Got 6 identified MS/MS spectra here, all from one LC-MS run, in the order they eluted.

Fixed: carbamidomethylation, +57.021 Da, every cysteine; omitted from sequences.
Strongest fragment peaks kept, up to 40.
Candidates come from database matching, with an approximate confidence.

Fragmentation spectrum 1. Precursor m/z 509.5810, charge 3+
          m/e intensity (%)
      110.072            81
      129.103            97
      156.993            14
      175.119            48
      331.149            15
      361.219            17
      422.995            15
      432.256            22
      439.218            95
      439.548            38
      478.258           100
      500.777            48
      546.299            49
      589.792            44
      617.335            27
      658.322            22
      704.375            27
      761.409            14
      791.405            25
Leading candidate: NPHGSDKSSANASVR
Assignment confidence: confident
Modified residues: none; Chemical formula: C60H99N23O24
Matched peaks:
175.119	y1
361.219	y3
432.256	y4
546.299	y5
617.335	y6
704.375	y7
791.405	y8
589.792	y12++
658.322	y13++
439.218	y13+++
331.149	b3-H2O
110.072	immonium H

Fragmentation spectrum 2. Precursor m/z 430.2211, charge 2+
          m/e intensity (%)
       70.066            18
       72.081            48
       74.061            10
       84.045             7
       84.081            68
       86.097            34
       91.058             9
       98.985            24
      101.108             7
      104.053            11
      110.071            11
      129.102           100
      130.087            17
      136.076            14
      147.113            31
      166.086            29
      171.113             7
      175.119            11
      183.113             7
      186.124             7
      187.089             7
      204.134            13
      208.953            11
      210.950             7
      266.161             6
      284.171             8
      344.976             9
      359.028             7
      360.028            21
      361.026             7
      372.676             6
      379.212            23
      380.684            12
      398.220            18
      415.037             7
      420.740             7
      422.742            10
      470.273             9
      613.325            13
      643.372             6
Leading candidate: VM[+15.9949]ESLHK
Assignment confidence: confident
Modified residues: oxidation on M2; Chemical formula: C36H62N10O12S
Matched peaks:
147.113	y1
284.171	y2
613.325	y5
380.684	y6++
129.102	y1-H2O
130.087	y1-NH3
266.161	y2-H2O
183.113	b2-CH4SO
398.220	p-CH4SO++
72.081	immonium V
84.045	immonium E-H2O
84.081	immonium K-NH3
86.097	immonium L/I
101.108	immonium K
104.053	immonium M
110.071	immonium H

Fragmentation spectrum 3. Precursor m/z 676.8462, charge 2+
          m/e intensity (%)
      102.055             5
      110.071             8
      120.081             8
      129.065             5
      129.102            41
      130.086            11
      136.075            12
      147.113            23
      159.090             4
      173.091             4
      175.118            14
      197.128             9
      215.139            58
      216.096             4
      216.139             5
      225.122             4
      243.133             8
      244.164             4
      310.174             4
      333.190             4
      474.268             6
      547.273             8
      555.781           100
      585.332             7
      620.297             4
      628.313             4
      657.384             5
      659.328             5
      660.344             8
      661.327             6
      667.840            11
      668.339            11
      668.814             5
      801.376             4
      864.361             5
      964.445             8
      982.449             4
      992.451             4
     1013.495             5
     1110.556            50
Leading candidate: EIPAERPYSYK
Assignment confidence: probable
Modified residues: none; Chemical formula: C62H93N15O19
Matched peaks:
147.113	y1
310.174	y2
1013.495	y8
1110.556	y9
555.781	y9++
243.133	b2
129.102	y1-H2O
130.086	y1-NH3
547.273	y9-NH3++
225.122	b2-H2O
102.055	a1
215.139	a2
667.840	p-H2O++
136.075	immonium Y
216.139	a2 isotope
668.339	p-H2O++ isotope

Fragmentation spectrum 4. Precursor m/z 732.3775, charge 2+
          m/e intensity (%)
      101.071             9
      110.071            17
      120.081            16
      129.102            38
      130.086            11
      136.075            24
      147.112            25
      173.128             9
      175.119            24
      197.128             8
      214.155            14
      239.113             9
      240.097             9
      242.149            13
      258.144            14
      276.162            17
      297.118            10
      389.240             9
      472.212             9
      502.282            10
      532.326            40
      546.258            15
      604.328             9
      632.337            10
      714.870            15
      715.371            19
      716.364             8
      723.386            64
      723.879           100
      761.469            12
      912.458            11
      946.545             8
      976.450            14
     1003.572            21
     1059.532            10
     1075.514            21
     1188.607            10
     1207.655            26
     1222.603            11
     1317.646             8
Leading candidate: QLYFTTAHAHFK
Assignment confidence: probable
Not ruled out: NYRGDIEAGVIEK [unlikely]
Modified residues: none; Chemical formula: C70H98N18O17
Matched peaks for the leading candidate:
147.112	y1
502.282	y4
912.458	y8
1059.532	y9
1222.603	y10
242.149	b2
1317.646	b11
129.102	y1-H2O
130.086	y1-NH3
101.071	a1
214.155	a2
110.071	immonium H
120.081	immonium F
136.075	immonium Y
Probable co-eluting peptide: QQGFGGQTKPIFR (2+), giving y1 175.119, y4 532.326, y6 761.469, y8 946.545, y9 1003.572, y11 1207.655

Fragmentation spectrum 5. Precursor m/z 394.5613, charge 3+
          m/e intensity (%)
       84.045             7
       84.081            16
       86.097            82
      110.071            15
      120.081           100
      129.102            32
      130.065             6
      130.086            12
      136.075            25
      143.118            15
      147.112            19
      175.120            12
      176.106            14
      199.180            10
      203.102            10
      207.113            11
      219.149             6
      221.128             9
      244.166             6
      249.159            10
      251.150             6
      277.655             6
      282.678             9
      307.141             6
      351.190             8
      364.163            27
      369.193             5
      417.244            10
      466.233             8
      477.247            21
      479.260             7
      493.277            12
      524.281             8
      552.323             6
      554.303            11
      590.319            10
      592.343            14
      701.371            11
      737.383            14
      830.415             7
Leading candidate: LLHEVLLGCK
Assignment confidence: confident
Modified residues: only the fixed ones; Chemical formula: C53H92N14O14S
Matched peaks:
147.112	y1
307.141	y2
364.163	y3
477.247	y4
493.277	b4
592.343	b5
129.102	y1-H2O
130.086	y1-NH3
199.180	a2
479.260	int. LHEV
84.045	immonium E-H2O
84.081	immonium K-NH3
86.097	immonium L/I
110.071	immonium H
Probable co-eluting peptide: FTTEFHLER (3+), giving y1 175.120, y3 417.244, y4 554.303, y5 701.371, y6 830.415

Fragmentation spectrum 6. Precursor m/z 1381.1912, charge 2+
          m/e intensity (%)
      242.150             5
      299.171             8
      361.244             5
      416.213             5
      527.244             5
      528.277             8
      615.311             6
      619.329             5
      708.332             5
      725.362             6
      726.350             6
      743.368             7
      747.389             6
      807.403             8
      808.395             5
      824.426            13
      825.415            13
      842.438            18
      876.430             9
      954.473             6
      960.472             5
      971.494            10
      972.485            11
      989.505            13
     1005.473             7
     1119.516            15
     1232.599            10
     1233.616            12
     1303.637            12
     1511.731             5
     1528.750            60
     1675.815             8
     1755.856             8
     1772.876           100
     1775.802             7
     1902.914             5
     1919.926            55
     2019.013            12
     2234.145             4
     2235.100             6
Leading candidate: GQLQTSQVFPFPQALNEEQEETLK
Assignment confidence: confident
Modified residues: none; Chemical formula: C122H189N31O42
Matched peaks:
361.244	y3
619.329	y5
747.389	y6
876.430	y7
1005.473	y8
1119.516	y9
1232.599	y10
1303.637	y11
1528.750	y13
1675.815	y14
1772.876	y15
1919.926	y16
960.472	y16++
2019.013	y17
299.171	b3
528.277	b5
615.311	b6
743.368	b7
842.438	b8
989.505	b9
1233.616	b11
1511.731	y13-NH3
1755.856	y15-NH3
1902.914	y16-NH3
725.362	b7-H2O
824.426	b8-H2O
825.415	b8-NH3
971.494	b9-H2O
972.485	b9-NH3
242.150	int. QL
416.213	int. TSQV

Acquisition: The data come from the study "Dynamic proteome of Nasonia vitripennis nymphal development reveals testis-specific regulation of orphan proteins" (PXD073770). Sample from Nasonia vitripennis. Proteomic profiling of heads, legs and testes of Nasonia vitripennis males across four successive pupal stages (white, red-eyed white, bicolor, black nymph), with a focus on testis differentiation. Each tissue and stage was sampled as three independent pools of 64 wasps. Proteins were cut into peptides with trypsin. Instrument = Q Exactive HF.